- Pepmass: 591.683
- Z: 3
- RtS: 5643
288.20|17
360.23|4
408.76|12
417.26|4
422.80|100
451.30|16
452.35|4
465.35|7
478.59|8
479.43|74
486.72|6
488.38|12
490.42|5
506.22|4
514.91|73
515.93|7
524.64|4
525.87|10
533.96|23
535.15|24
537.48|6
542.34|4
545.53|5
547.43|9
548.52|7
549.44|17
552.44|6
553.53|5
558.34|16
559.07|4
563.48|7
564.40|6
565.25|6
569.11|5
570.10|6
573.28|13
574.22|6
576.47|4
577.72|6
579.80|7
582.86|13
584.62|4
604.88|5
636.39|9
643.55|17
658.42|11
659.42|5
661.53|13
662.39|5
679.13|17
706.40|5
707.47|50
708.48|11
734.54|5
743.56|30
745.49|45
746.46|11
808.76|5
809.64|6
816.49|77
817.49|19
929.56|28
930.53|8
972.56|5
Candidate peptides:
1) (+304.21)-AFLAHLASAVAELR - 99%
Modifications: a TMTpro tag on the N-terminus; Formula: C75[13C]7H134N20[15N]2O21; Calculated monoisotopic mass: 1772.0269 Da; Intensity explained: 72%; Bonds covered: 9 of 13; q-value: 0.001; Organism: Homo sapiens
Peak identities:
* 288.20 = y2 +LR
* 417.26 = y3 +E
* 488.38 = y4 +A
* 658.42 = y6 +AV
* 745.49 = y7 +S
* 816.49 = y8 +A
* 408.76 = y8^2
* 929.56 = y9 +L
* 465.35 = y9^2
* 533.96 = y10^2 +H
* 636.39 = b3 +(+304.21)-AFL
* 707.47 = b4 +A
* 422.80 = b5^2 +H
* 479.43 = b6^2 +L
* 514.91 = b7^2 +A
* 558.34 = b8^2 +S
* 643.55 = b10^2 +AV
* 679.13 = b11^2 +A
* 743.56 = b12^2 +E
* 549.44 = b8-H2O^2
* 659.42 = y6 isotope
* 708.48 = b4 isotope
* 746.46 = y7 isotope
* 817.49 = y8 isotope
* 930.53 = y9 isotope

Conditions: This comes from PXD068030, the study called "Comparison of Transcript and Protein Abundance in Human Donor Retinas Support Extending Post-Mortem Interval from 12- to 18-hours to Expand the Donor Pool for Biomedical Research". Sample organism: Homo sapiens. Conditions of this sample: material: retina (macular punch inferior to fovea); mixed in multiplex: post-mortem interval 12 h and 18 h, 7 donors; fraction: high pH fraction 40% acetonitrile. Proteolytic enzyme: trypsin. Acquired on Orbitrap Eclipse with CID. Fragment m/z values are accurate only to about 0.5.